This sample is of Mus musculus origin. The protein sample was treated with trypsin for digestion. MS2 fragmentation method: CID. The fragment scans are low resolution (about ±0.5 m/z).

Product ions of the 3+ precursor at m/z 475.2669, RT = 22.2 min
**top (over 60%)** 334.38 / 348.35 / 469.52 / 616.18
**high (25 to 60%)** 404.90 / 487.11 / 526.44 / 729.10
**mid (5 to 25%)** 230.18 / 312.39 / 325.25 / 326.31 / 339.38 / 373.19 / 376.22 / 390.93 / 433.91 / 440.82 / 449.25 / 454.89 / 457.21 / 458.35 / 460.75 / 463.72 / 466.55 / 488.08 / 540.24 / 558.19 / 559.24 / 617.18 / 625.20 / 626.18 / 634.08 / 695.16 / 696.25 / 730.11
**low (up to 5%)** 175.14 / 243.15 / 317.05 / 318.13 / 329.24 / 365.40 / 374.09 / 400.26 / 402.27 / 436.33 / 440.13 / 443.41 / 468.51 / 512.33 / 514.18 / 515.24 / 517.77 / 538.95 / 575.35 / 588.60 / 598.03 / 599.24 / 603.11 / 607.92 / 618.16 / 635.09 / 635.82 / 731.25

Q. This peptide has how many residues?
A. It contains 10 residues.

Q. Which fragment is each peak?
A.
373.19: y3 +PTR
487.11: y4 +N
616.18: y5 +E
433.91: y7²⁺ +HL
329.24: b1 +[+229.1629]-V
457.21: b2 +Q
558.19: b3 +T
695.16: b4 +H
348.35: b4²⁺
404.90: b5²⁺ +L
526.44: b7²⁺ +EN
625.20: b9²⁺ +PT
440.13: b2-NH3
540.24: b3-H2O
460.75: b6-NH3²⁺ or b6-H2O²⁺
374.09: y3 iso1
488.08: y4 iso1
559.24: b3 iso1
617.18: y5 iso1
696.25: b4 iso1

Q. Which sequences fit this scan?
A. [+229.1629]-VQTHLENPTR
ID confidence: 0.99